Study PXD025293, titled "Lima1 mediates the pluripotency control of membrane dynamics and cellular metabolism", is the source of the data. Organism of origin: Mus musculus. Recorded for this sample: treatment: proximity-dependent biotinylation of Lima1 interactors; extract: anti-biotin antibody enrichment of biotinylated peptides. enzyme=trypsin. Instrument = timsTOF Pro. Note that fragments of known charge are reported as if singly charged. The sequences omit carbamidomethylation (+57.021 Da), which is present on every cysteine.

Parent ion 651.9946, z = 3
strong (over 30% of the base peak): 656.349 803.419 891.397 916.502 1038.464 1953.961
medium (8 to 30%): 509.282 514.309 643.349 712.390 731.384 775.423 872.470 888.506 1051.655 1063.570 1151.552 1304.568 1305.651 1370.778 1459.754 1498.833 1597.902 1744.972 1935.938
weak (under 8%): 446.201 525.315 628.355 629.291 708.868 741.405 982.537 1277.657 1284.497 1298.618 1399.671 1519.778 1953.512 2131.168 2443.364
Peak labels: none
Best match: unassigned